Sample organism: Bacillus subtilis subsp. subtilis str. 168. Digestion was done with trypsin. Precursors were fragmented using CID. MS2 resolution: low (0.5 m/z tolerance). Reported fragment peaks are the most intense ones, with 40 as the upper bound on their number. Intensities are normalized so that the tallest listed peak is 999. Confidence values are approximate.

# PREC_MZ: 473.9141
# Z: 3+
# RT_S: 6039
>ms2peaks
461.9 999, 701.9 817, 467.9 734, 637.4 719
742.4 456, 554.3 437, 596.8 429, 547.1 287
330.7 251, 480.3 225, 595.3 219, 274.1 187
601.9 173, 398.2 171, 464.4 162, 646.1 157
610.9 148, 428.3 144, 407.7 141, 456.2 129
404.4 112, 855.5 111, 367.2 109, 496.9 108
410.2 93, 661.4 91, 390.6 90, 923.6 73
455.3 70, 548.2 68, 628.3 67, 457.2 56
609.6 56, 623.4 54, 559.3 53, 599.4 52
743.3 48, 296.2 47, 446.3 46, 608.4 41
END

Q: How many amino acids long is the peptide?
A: Number of residues: 12.

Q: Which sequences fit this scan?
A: QAIDHLFDLGYK
Estimated probability: 99%

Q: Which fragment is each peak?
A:
mz,ion
367.2,y3+
480.3,y4+
595.3,y5+
742.4,y6+
855.5,y7+
496.9,y8++
554.3,y9++
610.9,y10++
407.7,y10+++
637.4,b11++
601.9,y10-H2O++
296.2,b3-NH3+
410.2,b4-H2O+
661.4,b6-NH3+
330.7,b6-H2O++
404.4,b7-H2O++
461.9,b8-H2O++
628.3,b11-H2O++
428.3,b4+ or y7++
467.9,precursor-H2O+++
743.3,y6+ M+1

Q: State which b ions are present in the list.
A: b11.

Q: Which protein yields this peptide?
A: HTH-type transcriptional repressor MelR (melR, O34829), residues 168 to 179.